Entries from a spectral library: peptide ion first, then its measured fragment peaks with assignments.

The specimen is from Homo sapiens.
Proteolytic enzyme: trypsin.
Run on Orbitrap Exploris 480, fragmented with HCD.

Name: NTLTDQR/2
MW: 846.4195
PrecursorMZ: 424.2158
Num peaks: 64
110.071 8
112.086 5 immonium R-NH3
113.070 2
115.086 5
116.070 6
126.054 1
129.102 13
130.060 3
130.086 4
130.097 1
133.097 2
136.075 19
143.081 2
147.112 7
157.110 1 y1-H2O
158.092 16 y1-NH3
171.076 3
175.118 100 y1
187.143 1
188.102 3 a2
197.128 2
198.087 2 b2-H2O
202.118 3
210.086 2
216.098 2 b2
218.149 3
223.107 12
227.113 3
244.140 1
245.123 33
246.156 2
251.102 15
262.150 5
269.161 1
276.097 2
289.187 2
303.176 7 y2
318.165 2
321.157 1
360.165 8
365.184 1
373.150 1
377.195 1
383.190 2
389.191 2
390.176 16
391.158 2
392.222 1
395.202 5
404.212 2
407.202 39
408.186 30
415.206 2 parent-H2O^2+
440.261 1
456.256 1
519.243 9 y4
537.314 3
541.221 3
558.288 1
612.259 2
622.284 1
632.329 5 y5
686.382 1
750.379 2
Probability: 90%

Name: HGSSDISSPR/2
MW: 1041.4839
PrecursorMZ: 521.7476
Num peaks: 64
110.071 100 immonium H
120.080 5
122.071 1
129.102 18
130.086 6
136.075 2
138.066 4
147.112 6
150.065 1
156.076 1
158.091 1 y1-NH3
167.092 7 a2
175.119 6 y1
178.060 2
195.087 33 b2
201.122 3 internal IS
207.112 2
226.118 3
234.096 3
239.113 1
243.143 1
244.128 3
252.107 2
255.144 10 y2-NH3
258.143 2
261.155 11
262.117 6
272.171 7 y2
282.118 3 b3
284.172 2
296.130 2
323.132 2
341.145 2
342.176 2 y3-NH3
358.171 2
359.200 2 y3
375.197 5
376.159 2
391.192 1
438.244 9
446.235 4 y4
466.166 2 b5-H2O
470.201 2
473.226 2
484.177 5 b5
487.221 1
490.202 1
500.589 1
504.237 1
505.239 3
508.213 2
512.742 10 parent-H2O^2+
559.317 16 y5
597.257 2 b6
598.803 2
612.795 3
674.345 4 y6
676.826 1
761.374 7 y7
808.392 1
830.398 4 y8-H2O
848.407 20 y8
887.418 5 y9-H2O
905.428 49 y9
Probability: 99%